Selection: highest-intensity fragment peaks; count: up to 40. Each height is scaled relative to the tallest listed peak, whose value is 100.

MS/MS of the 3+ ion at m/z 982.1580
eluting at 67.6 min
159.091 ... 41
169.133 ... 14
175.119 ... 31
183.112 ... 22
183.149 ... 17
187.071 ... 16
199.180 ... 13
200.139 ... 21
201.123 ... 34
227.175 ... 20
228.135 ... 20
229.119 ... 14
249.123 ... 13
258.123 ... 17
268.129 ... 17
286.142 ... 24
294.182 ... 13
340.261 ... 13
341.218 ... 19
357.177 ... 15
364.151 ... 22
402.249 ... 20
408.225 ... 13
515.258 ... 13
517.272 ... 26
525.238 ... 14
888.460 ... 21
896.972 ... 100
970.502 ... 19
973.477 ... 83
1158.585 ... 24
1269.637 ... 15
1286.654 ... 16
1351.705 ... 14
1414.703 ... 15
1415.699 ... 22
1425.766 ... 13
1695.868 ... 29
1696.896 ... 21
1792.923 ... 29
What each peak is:
  175.119 y(1)
  402.249 y(3)
  517.272 y(4)
  973.477 y(8)
  1158.585 y(10)
  1286.654 y(11)
  1695.868 y(15)
  1792.923 y(16)
  896.972 y(16)^2
  970.502 y(17)^2
  187.071 b(2)
  286.142 b(3)
  357.177 b(4)
  1269.637 y(11)-17
  888.460 y(16)-17^2
  268.129 b(3)-18
  525.238 b(5)-18
  183.112 VT-18 internal
  200.139 VQ-28 internal
  201.123 VT internal
  228.135 VQ internal
  229.119 LD internal
  249.123 TF internal
  258.123 AW internal
  294.182 PPV internal
  364.151 TFD internal
  408.225 PPVN internal
  159.091 W immonium
Peptide: EGVAWVTFDFPPVNVQGKPMLDDLNR, highly likely
Modified residues: none | Calculated monoisotopic mass: 2943.4589 Da | Error: -2.3 ppm | Bond coverage: 12 of 25 | Measured neutral mass: 2943.452 Da

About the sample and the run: Recorded for this sample: organism: Meandrina meandrites; material: coral nubbin (tissue with skeleton). The protease here was trypsin. Instrument used: Orbitrap Fusion Lumos.